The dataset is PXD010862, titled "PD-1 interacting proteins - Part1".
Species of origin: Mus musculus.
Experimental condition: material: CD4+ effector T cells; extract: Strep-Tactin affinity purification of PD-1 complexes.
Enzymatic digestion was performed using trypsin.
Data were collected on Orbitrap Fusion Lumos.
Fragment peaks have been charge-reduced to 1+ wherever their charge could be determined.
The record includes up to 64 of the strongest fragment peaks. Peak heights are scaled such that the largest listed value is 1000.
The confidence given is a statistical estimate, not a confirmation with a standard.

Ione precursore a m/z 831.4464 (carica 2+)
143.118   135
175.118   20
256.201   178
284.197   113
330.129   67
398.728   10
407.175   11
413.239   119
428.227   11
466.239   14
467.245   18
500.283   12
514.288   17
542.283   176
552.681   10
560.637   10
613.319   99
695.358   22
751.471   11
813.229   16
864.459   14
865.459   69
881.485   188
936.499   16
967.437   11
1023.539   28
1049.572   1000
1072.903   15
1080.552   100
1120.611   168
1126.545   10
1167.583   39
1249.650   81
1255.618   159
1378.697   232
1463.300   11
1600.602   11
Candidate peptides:
1. [Carbamidomethyl]-IIEEAPAPGINPEVR - 70%
2. something unlisted - 30%
Measured neutral mass: 1660.878 Da
Fragment assignments:
143.118   135 = a1
175.118   20 = y1
256.201   178 = a2
284.197   113 = b2
330.129   67 = int EEA
398.728   10 = none
407.175   11 = none
413.239   119 = b3
428.227   11 = none
466.239   14 = none
467.245   18 = none
500.283   12 = y4
514.288   17 = a4
542.283   176 = b4
552.681   10 = none
560.637   10 = none
613.319   99 = b5
695.358   22 = none
751.471   11 = none
813.229   16 = none
864.459   14 = y8-NH3
865.459   69 = none
881.485   188 = y8
936.499   16 = none
967.437   11 = none
1023.539   28 = none
1049.572   1000 = y10
1072.903   15 = none
1080.552   100 = none
1120.611   168 = y11
1126.545   10 = none
1167.583   39 = none
1249.650   81 = y12
1255.618   159 = none
1378.697   232 = y13
1463.300   11 = none
1600.602   11 = none